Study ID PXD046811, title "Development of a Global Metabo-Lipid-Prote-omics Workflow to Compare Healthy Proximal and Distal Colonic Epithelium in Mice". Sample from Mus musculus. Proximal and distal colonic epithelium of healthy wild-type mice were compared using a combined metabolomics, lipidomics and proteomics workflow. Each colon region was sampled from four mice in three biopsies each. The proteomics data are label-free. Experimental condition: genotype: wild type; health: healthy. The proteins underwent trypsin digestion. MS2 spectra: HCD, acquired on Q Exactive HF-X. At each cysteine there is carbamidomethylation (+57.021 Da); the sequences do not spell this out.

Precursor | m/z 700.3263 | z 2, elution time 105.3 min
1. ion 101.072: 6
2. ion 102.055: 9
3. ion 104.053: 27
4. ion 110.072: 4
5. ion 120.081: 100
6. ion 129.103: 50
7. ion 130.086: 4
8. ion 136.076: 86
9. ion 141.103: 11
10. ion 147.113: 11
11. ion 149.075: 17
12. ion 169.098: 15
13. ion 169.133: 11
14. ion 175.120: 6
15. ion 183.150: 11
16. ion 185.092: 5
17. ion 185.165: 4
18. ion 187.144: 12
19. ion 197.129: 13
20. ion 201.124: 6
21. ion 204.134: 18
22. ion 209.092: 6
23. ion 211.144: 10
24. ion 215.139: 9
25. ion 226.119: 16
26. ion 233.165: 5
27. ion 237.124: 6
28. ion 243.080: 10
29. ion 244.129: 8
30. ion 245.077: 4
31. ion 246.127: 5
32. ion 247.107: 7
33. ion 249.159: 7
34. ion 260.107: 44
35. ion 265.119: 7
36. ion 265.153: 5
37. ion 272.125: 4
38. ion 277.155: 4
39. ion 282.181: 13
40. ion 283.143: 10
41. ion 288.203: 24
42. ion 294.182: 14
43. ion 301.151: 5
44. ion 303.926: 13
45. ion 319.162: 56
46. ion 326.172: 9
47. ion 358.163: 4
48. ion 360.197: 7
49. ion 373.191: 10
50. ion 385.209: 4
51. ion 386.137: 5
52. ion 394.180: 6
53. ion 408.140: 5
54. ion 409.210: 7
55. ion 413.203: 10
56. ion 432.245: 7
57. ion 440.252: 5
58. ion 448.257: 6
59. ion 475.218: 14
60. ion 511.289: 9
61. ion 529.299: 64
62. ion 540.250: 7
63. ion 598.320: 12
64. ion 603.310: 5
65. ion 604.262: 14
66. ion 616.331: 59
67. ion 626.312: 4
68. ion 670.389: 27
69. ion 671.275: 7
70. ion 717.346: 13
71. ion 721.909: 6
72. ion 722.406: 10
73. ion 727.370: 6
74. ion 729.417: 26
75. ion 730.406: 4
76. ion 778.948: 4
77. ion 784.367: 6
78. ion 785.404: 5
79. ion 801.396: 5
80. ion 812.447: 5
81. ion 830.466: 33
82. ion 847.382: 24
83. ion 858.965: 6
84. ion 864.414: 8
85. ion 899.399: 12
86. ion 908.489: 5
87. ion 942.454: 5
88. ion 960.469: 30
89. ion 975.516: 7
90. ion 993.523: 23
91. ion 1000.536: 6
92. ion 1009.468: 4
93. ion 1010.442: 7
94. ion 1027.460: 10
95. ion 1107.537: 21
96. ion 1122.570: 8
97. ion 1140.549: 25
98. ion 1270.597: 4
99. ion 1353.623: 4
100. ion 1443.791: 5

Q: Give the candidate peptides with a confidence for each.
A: MQLQDIMMDFK
Estimated confidence: 99%

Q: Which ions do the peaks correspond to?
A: immonium F at 120.081, y1-H2O at 129.103, b2 at 260.107, immonium M at 104.053, y9 at 1140.549, y2 at 294.182, y7 at 899.399, y1 at 147.113, y8 at 1027.460, b2-NH3 at 243.080, b3 at 373.191, y8-NH3 at 1010.442, y4 at 540.250, y3 at 409.210, y6 at 784.367, immonium Q at 101.072, y2-NH3 at 277.155, y1-NH3 at 130.086